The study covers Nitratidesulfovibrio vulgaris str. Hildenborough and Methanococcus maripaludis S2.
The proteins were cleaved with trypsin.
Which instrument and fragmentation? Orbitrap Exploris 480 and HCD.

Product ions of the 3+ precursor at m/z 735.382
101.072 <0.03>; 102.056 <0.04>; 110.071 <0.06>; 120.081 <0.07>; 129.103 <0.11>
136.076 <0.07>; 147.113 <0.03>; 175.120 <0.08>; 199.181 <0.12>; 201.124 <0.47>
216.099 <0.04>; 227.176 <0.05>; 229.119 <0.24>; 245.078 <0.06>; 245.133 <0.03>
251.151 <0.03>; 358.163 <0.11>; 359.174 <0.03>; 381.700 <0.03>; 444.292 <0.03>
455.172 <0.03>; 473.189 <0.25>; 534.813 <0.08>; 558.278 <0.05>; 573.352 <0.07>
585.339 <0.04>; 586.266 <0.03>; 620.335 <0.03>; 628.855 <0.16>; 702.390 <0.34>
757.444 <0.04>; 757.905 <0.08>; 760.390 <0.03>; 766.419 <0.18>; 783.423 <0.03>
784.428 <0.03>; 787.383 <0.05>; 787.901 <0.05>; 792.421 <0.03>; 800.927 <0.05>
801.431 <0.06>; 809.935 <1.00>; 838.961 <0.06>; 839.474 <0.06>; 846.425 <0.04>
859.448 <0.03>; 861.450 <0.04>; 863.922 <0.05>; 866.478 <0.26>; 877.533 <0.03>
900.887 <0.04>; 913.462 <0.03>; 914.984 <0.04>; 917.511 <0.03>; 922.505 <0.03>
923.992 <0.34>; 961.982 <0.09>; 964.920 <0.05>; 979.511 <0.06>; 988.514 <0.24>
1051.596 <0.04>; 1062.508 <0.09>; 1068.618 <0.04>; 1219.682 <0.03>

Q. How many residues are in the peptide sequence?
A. Residues: 19.

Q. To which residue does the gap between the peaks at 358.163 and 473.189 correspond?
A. Peak-to-peak difference 115.026; matches aspartate (D), residue mass 115.027.

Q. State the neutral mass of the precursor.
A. 2203.124 Da. Working: subtract the proton mass 1.00728 from the m/z, then multiply by 3.

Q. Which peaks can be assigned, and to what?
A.
175.120,y1
573.352,y4
1068.618,y9
534.813,y9++
585.339,y10++
628.855,y11++
702.390,y12++
766.419,y13++
809.935,y14++
866.478,y15++
923.992,y16++
988.514,y17++
229.119,b2
358.163,b3
473.189,b4
784.428,y6-NH3
1051.596,y9-NH3
620.335,y11-NH3++
757.905,y13-NH3++
800.927,y14-H2O++
914.984,y16-H2O++
979.511,y17-H2O++
201.124,a2
216.099,int. SQ
245.078,int. ED
101.072,Q immonium
102.056,E immonium
120.081,F immonium
801.431,y14-H2O++ M+1

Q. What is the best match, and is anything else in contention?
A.
1) DLEDISQFSTPAVLDEIRR [near certain, 99%]

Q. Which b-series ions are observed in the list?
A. b2, b3 and b4.

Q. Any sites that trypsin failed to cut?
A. 1, after R18.

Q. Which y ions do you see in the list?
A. y1, y4, y9, y10, y11, y12, y13, y14, y15, y16 and y17.